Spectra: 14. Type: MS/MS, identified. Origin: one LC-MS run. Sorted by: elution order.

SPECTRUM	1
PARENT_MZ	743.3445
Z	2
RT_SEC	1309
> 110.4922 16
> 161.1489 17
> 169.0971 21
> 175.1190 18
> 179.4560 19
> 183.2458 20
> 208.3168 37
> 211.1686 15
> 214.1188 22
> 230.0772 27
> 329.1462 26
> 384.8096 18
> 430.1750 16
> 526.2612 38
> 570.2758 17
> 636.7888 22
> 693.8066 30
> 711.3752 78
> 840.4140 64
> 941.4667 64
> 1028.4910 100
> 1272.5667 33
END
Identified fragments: y(1) (175.1190) | y(4) (526.2612) | y(6) (711.3752) | y(7) (840.4140) | y(8) (941.4667) | y(9) (1028.4910) | y(11) (1272.5667) | y(11)(2+) (636.7888) | y(12)(2+) (693.8066) | b(2) (214.1188) | b(3) (329.1462) | y(10)-H2O(2+) (570.2758) | internal ND (230.0772)
Shortlist:
* VNDESTEGKTSYR, probability 99%
Theoretical neutral mass: 1484.6743 Da | Protein: Apolipoprotein B-100 (APOB, P04114)

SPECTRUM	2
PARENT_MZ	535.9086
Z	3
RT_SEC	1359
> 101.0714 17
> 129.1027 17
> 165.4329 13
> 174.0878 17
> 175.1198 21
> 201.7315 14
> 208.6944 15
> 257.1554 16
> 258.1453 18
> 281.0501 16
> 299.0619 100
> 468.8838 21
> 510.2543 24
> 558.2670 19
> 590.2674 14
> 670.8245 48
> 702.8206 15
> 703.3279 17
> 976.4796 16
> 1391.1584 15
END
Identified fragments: y(1) (175.1198) | y(8)(2+) (510.2543) | y(9)(2+) (590.2674) | y(11)(2+) (702.8206) | y(11)(3+) (468.8838) | y(9)-CH4SO(2+) (558.2670) | y(11)-CH4SO(2+) (670.8245) | a(2) (174.0878) | imm. Q (101.0714) | y(11)(2+) isotope (703.3279)
Shortlist:
* NSPQC[Carbamidomethyl]PESM[Oxidation]EVRR, probability 90%
Theoretical neutral mass: 1604.7035 Da | Protein: Lipopolysaccharide-responsive and beige-like anchor protein (LRBA, P50851)

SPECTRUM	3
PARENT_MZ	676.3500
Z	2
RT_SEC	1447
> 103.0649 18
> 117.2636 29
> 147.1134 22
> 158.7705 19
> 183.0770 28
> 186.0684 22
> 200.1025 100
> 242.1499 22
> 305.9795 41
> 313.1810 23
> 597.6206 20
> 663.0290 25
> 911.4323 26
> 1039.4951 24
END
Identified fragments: y(1) (147.1134) | y(7) (911.4323) | y(8) (1039.4951) | b(2) (200.1025) | b(3) (313.1810) | b(2)-NH3 (183.0770) | internal QL (242.1499)
Shortlist:
* AQLQEYQDKTK, probability 90%
Theoretical neutral mass: 1350.6779 Da | Protein: Golgin subfamily B member 1 (GOLGB1, Q14789)

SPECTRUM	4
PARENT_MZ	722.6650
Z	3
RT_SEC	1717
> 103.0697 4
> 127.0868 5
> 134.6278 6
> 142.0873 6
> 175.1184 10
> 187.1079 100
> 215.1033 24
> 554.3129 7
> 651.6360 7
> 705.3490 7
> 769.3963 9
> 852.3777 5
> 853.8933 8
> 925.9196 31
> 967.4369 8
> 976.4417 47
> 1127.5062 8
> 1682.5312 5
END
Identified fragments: y(1) (175.1184) | y(6) (769.3963) | y(10) (1127.5062) | y(16)(2+) (853.8933) | y(18)(2+) (925.9196) | y(19)(2+) (976.4417) | b(2) (215.1033) | y(19)-H2O(2+) (967.4369) | a(2) (187.1079)
Shortlist:
* DVTGSPRPGGDGEGDTNHIER, probability 90%
Theoretical neutral mass: 2164.9734 Da | Protein: Inter-alpha-trypsin inhibitor heavy chain H5 (ITIH5, Q86UX2)

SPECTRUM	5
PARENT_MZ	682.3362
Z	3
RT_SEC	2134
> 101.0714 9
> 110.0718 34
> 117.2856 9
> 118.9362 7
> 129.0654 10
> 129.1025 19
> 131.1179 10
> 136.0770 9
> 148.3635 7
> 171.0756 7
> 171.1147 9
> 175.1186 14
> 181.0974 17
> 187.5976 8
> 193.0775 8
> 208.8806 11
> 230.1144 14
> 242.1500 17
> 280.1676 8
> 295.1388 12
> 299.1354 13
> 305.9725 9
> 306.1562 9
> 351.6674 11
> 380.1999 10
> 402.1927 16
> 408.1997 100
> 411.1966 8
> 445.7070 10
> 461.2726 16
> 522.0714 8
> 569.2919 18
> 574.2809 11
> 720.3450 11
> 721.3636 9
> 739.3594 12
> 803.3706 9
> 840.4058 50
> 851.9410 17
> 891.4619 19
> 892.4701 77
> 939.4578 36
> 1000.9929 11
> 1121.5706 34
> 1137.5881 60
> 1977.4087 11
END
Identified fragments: y(4) (461.2726) | y(6) (739.3594) | y(7) (840.4058) | y(10) (1137.5881) | y(10)(2+) (569.2919) | b(4) (408.1997) | b(7) (720.3450) | b(8)(2+) (411.1966) | y(1)-H2O (129.1025) | y(6)-H2O (721.3636) | b(6)-H2O (574.2809) | b(7)-H2O(2+) (351.6674) | b(8)-H2O (803.3706) | b(8)-H2O(2+) (402.1927) | b(9)-H2O(2+) (445.7070) | internal QT (230.1144) | imm. Q (101.0714) | imm. H (110.0718) | imm. Y (136.0770)
Shortlist:
* HNGVPSQTSPTVTYDSNLK, probability 90%
Theoretical neutral mass: 2043.9861 Da | Protein: Maltase-glucoamylase (MGAM, O43451)

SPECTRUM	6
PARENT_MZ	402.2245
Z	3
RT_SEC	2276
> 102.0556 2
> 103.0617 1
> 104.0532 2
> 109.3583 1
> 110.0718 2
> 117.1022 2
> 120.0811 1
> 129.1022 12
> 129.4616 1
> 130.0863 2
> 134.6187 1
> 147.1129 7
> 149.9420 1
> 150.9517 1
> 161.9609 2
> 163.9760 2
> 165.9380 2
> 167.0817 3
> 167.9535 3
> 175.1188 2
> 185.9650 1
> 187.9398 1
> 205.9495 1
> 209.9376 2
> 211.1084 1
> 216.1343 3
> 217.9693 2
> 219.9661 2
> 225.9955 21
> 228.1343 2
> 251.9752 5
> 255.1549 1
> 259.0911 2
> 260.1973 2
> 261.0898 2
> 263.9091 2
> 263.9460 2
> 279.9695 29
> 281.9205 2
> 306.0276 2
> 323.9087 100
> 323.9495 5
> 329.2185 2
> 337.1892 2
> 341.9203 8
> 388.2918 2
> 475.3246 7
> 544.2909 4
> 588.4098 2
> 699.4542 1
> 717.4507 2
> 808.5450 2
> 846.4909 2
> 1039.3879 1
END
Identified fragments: y(1) (147.1129) | y(2) (260.1973) | y(3) (388.2918) | y(4) (475.3246) | y(5) (588.4098) | y(6) (717.4507) | y(7) (846.4909) | b(2) (228.1343) | y(1)-H2O (129.1022) | y(1)-NH3 (130.0863) | y(9)-H2O(2+) (544.2909) | b(2)-NH3 (211.1084) | imm. E (102.0556) | imm. M (104.0532)
Shortlist:
* VQMEELSKLK, probability 90%
Theoretical neutral mass: 1203.6533 Da | Protein: Plectin (PLEC, Q15149)

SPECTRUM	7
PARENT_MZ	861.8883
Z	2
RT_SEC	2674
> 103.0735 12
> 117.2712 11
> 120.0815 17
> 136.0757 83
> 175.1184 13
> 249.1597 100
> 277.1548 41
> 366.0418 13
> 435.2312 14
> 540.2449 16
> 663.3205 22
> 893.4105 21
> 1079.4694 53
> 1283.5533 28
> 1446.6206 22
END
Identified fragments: y(1) (175.1184) | y(5) (663.3205) | y(7) (893.4105) | y(9) (1079.4694) | y(9)(2+) (540.2449) | y(11) (1283.5533) | y(12) (1446.6206) | b(2) (277.1548) | a(2) (249.1597) | imm. F (120.0815) | imm. Y (136.0757)
Shortlist:
* YLYGFGETEHTSYR, probability 90%
Theoretical neutral mass: 1721.7686 Da | Protein: Maltase-glucoamylase (MGAM, O43451)

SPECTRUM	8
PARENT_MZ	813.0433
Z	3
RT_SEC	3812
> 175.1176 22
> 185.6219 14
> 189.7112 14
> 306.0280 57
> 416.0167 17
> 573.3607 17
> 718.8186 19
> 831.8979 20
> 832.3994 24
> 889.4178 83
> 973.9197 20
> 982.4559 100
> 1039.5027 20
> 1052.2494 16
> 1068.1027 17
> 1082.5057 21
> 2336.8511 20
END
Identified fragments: y(1) (175.1176) | y(11)(2+) (718.8186) | y(13)(2+) (831.8979) | y(14)(2+) (889.4178) | y(15)(2+) (982.4559) | y(17)(2+) (1082.5057) | y(13)(2+) isotope (832.3994)
Shortlist:
* DGTSLWDLLSSC[Carbamidomethyl]HFTEEQRR, probability 90%
Theoretical neutral mass: 2436.1128 Da | Protein: Epiplakin (EPPK1, P58107)

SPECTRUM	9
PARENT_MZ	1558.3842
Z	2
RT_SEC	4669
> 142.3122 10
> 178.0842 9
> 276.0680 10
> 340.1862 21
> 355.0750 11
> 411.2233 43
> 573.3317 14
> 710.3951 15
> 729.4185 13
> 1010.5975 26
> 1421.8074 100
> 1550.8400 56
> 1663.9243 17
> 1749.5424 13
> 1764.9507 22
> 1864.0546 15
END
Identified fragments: y(5) (573.3317) | y(7) (729.4185) | y(10) (1010.5975) | y(15) (1421.8074) | y(16) (1550.8400) | y(17) (1663.9243) | y(18) (1764.9507) | y(19) (1864.0546) | internal PLE (340.1862) | internal PLEA (411.2233)
Shortlist:
* VLGSSVPLEASVLVTIEPAGSVPALGVTPTVR, probability 90%
Theoretical neutral mass: 3114.7540 Da | Protein: Basement membrane-specific heparan sulfate proteoglycan core protein (HSPG2, P98160)

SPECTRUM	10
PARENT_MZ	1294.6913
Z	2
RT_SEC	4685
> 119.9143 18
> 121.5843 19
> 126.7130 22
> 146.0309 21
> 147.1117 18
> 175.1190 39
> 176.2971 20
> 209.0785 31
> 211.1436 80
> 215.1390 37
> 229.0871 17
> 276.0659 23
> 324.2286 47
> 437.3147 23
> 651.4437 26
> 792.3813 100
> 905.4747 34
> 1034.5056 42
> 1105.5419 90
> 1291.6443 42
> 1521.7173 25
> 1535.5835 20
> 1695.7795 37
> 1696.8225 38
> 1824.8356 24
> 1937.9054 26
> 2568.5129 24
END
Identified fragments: y(1) (175.1190) | y(7) (792.3813) | y(8) (905.4747) | y(9) (1034.5056) | y(10) (1105.5419) | y(12) (1291.6443) | y(14) (1521.7173) | y(16) (1695.7795) | y(17) (1824.8356) | y(18) (1937.9054) | b(2) (215.1390) | b(6) (651.4437) | internal LP (211.1436) | internal LLP (324.2286)
Shortlist:
* TLLPLLLESSTESVAEISSNSLER, probability 90%
Theoretical neutral mass: 2587.3592 Da | Protein: E3 ubiquitin-protein ligase UBR4 (UBR4, Q5T4S7)

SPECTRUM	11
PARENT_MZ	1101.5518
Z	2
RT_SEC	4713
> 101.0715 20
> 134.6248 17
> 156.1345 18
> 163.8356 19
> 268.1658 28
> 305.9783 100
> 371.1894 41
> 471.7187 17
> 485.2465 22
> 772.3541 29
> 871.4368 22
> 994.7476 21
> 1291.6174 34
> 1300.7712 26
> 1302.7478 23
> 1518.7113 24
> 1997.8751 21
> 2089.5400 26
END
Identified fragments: y(3) (485.2465) | y(6) (772.3541) | y(7) (871.4368) | y(10) (1291.6174) | y(12) (1518.7113) | b(3) (371.1894) | imm. Q (101.0715)
Shortlist:
* LEQVDVNLFC[Carbamidomethyl]LVATDFYR, probability 90%
Theoretical neutral mass: 2201.0827 Da | Protein: Huntingtin (HTT, P42858)

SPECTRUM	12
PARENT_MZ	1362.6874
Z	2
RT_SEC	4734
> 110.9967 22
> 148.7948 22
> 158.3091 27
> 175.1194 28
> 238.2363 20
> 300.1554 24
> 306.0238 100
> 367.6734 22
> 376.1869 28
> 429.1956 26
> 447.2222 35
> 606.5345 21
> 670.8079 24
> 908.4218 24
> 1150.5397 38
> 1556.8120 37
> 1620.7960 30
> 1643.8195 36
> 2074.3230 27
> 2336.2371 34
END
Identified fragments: y(1) (175.1194) | y(7) (908.4218) | y(9) (1150.5397) | y(13) (1620.7960) | b(3) (376.1869) | b(4) (447.2222) | b(14)-H2O (1556.8120) | internal LDA (300.1554) | internal DALE (429.1956)
Shortlist:
* FLDALELSQSPM[Oxidation]LLELMTEVLC[Carbamidomethyl]R, probability 90%
Theoretical neutral mass: 2723.3584 Da | Protein: DNA-dependent protein kinase catalytic subunit (PRKDC, P78527)

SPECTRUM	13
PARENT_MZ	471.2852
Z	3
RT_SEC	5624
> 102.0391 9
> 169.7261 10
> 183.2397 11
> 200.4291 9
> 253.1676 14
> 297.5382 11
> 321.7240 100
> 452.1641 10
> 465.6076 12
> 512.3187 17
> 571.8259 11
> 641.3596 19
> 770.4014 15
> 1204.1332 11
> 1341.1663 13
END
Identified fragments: y(5)(2+) (321.7240) | y(9)(2+) (571.8259) | b(4) (512.3187) | b(5) (641.3596) | b(6) (770.4014) | b(2)-NH3 (253.1676) | parent-NH3(3+) (465.6076)
Shortlist:
* LRIEEEIRVVR, probability 90%
Theoretical neutral mass: 1410.8307 Da | Protein: Plectin (PLEC, Q15149)

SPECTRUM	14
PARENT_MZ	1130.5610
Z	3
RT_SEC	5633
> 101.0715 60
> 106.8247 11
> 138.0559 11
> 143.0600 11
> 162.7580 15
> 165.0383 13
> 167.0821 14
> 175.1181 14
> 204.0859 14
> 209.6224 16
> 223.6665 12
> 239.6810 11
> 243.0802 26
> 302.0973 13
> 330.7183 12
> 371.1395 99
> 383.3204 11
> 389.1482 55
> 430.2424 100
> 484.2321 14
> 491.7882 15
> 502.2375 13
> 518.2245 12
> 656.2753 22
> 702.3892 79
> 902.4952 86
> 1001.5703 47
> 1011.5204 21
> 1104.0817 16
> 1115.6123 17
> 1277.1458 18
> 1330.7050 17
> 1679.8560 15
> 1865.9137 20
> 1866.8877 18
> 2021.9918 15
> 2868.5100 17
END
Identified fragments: y(1) (175.1181) | y(4) (430.2424) | y(7) (702.3892) | y(9) (902.4952) | y(10) (1001.5703) | y(16) (1679.8560) | y(18) (1865.9137) | y(20) (2021.9918) | y(20)(2+) (1011.5204) | y(25)(2+) (1277.1458) | b(3) (389.1482) | b(4) (502.2375) | b(2)-H2O (243.0802) | b(3)-H2O (371.1395) | b(4)-H2O (484.2321) | b(6)-H2O (656.2753) | internal DAD (302.0973) | imm. Q (101.0715)
Shortlist:
* EMQLDGYSIFAIGVADADYSELVSIGSKPSAR, probability 90%
Theoretical neutral mass: 3388.6497 Da | Protein: Collagen alpha-1(XIV) chain (COL14A1, Q05707)

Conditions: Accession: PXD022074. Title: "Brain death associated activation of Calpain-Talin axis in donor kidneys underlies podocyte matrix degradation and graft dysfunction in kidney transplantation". organism=Homo sapiens. Sample conditions: run type: fraction series; material: kidney cortex biopsy, pooled; fraction: gel slice 03. enzyme=trypsin. Tandem mass spectra were obtained on Q Exactive HF.